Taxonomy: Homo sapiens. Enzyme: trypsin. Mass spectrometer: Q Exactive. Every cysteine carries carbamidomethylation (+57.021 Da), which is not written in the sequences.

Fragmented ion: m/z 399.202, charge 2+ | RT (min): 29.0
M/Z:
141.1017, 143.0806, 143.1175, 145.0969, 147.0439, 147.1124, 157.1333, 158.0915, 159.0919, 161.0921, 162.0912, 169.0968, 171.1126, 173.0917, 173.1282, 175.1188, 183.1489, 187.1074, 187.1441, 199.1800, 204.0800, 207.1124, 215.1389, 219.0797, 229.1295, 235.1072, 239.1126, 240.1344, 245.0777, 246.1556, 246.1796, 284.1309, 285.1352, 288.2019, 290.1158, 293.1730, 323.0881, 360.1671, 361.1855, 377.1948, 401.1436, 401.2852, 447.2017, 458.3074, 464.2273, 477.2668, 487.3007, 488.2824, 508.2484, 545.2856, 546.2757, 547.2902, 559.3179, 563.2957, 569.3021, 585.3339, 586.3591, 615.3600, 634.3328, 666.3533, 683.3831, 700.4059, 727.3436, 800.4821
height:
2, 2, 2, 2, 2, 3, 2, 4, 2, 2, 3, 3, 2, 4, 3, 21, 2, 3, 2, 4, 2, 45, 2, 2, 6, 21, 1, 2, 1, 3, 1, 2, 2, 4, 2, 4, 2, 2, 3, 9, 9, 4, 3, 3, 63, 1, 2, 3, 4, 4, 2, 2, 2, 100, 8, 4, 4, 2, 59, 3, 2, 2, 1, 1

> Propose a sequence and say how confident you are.
YAVSMAR (secure)

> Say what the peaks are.
175.1188 = y1; 246.1556 = y2; 377.1948 = y3; 464.2273 = y4; 563.2957 = y5; 634.3328 = y6; 235.1072 = b2; 158.0915 = y1-17; 229.1295 = y2-17; 360.1671 = y3-17; 447.2017 = y4-17; 545.2856 = y5-18; 207.1124 = a2; 143.1175 = int. AV-28; 169.0968 = int. VS-18; 171.1126 = int. AV; 187.1074 = int. VS; 219.0797 = int. SM; 290.1158 = int. SMA

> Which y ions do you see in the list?
y1, y2, y3, y4, y5 and y6.

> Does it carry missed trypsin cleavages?
Zero missed sites.

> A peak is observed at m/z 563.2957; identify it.
The ion observed at m/z 563.2957 is y5. It represents the last 5 residues (VSMAR), charge 1+.

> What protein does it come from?
Plastin-3 (PLS3, P13797), residues 588 to 594.